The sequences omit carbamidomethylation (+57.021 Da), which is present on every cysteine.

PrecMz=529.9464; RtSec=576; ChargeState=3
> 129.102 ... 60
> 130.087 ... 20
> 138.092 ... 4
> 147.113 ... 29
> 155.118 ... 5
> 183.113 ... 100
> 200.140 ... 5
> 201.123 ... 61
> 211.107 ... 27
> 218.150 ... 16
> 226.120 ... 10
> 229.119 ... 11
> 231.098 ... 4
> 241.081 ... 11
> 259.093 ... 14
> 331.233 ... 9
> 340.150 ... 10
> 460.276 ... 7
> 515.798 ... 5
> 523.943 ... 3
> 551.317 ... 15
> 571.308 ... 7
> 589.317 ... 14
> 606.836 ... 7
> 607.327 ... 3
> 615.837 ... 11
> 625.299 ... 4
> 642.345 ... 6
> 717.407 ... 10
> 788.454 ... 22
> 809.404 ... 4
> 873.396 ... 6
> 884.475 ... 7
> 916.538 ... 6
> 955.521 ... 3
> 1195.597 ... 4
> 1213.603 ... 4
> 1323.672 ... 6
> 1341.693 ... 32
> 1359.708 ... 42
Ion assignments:
ion	m/z
y1	147.113
y2	218.150
y3	331.233
y4	460.276
y5	589.317
y6	717.407
y7	788.454
y8	916.538
y9^2+	515.798
y10^2+	551.317
y11^2+	615.837
y12	1359.708
b2	229.119
y1-H2O	129.102
y1-NH3	130.087
y2-H2O	200.140
y5-H2O	571.308
y11-H2O^2+	606.836
y11-NH3^2+	607.327
y12-H2O	1341.693
b2-H2O	211.107
b3-H2O	340.150
a2	201.123
precursor-H2O^3+	523.943
int EE-CO	231.098
int EE-H2O	241.081
int EE	259.093
Rank 1: EVEEANKAKEELAK
Certainty: confident
PTMs: none
Formula: C67H114N18O26
Calculated mass: 1586.8152 Da
Matched intensity: 74%
Protein match: M protein repeat protein (SMACR_04017, A0A8S8ZKF5)
Observed mass: 1586.817 Da
Order taken from the database: E1-V2

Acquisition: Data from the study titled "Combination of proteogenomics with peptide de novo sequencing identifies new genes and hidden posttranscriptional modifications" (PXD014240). Source organism: Sordaria macrospora. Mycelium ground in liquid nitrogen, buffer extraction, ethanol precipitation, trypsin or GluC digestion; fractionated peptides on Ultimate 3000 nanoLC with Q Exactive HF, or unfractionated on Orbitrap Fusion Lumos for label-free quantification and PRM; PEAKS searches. The sample: strain: R19027 (wild type); genotype: wild type; genome: PRJNA391581; material: mycelium; time: 7 days; medium: BMM liquid medium; method: trypsin digestion, pH 8. Proteolysis: trypsin.